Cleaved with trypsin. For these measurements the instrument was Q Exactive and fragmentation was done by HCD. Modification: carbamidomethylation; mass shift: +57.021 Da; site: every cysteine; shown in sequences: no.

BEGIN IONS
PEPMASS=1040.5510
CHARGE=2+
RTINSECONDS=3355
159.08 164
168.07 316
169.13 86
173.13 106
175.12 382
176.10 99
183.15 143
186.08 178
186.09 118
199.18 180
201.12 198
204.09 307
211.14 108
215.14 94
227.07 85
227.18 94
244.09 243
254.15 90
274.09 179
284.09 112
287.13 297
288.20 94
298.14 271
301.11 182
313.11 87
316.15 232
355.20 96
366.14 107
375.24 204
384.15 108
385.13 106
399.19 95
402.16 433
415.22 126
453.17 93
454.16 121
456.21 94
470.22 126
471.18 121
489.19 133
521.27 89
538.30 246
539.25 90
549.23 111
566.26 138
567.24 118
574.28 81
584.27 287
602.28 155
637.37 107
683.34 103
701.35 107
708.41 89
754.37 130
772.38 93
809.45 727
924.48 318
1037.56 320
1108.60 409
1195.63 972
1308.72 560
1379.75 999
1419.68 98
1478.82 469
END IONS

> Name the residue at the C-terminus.
Arginine, written R.

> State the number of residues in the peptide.
Its length is 20 residues.

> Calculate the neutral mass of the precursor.
2079.087 Da = 2 × (m/z − 1.00728).

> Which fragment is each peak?
159.08	b(2)
173.13	int. SL-CO
175.12	y(1)
186.09	int. GQ
201.12	int. SL
244.09	int. QD
287.13	b(3)
288.20	y(2)
298.14	int. DSL-H2O
301.11	int. GQD
316.15	int. DSL
375.24	y(3)
384.15	b(4)-H2O
385.13	b(4)-NH3
402.16	b(4)
415.22	int. DSLV
471.18	b(5)-H2O
489.19	b(5)
521.27	y(4)-NH3
538.30	y(4)
574.28	a(6)
584.27	b(6)-H2O
602.28	b(6)
637.37	y(5)
683.34	b(7)-H2O
701.35	b(7)
708.41	y(6)
754.37	b(8)-H2O
772.38	b(8)
809.45	y(7)
924.48	y(8)
1037.56	y(9)
1108.60	y(10)
1195.63	y(11)
1308.72	y(12)
1379.75	y(13)
1478.82	y(14)

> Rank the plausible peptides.
TGQDSLVALSAIDTAVYSLR (confidence 0.99)

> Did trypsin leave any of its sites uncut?
No site was missed.

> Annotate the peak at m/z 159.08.
The ion b(2) accounts for m/z 159.08: the first 2 residues (TG), charge 1+.

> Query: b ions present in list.
b2, b3, b4, b5, b6, b7 and b8.